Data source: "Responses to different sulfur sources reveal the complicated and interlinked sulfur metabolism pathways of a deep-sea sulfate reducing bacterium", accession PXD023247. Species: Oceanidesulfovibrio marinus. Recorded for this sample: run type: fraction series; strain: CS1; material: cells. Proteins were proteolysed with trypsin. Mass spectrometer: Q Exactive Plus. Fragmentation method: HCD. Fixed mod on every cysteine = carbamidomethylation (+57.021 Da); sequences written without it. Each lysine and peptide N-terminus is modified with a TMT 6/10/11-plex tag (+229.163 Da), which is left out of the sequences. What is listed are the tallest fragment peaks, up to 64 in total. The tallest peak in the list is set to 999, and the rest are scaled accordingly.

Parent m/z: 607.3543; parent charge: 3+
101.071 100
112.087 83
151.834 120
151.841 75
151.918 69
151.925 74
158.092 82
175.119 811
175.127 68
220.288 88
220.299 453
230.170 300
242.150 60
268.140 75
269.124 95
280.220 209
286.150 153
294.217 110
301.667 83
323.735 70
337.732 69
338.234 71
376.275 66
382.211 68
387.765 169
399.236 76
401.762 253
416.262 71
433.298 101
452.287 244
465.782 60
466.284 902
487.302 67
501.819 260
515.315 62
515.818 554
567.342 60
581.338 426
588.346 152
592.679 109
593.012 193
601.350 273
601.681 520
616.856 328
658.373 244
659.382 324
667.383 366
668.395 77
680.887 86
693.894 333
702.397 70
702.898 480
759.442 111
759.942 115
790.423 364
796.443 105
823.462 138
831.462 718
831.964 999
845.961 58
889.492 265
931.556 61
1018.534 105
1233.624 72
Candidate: KSQEVMATALQR
Probability correct: 0.99
Monoisotopic mass: 1819.0391 Da
Backbone bonds with an ion: 11 of 11
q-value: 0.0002
Order not shown by the fragments: none
Matched peaks:
466.284 b4++
175.119 y1
515.818 b5++
601.681 p-NH3+++
702.898 b9++
581.338 b6++
667.383 b8++
790.423 y7
693.894 b9-H2O++
616.856 b7++
659.382 y6
230.170 whole tag
601.350 p-H2O+++
889.492 y8
401.762 b3++
658.373 b8-H2O++
286.150 y2-NH3
588.346 y5
823.462 b11++
759.942 b10++ 13C
759.442 b10++
294.217 b1++
1018.534 y9
101.071 imm Q
112.087 imm R-NH3
158.092 y1-NH3
399.236 y3-NH3
1233.624 y11
416.262 y3
337.732 b2++
487.302 y4
931.556 b4
242.150 int(LQ)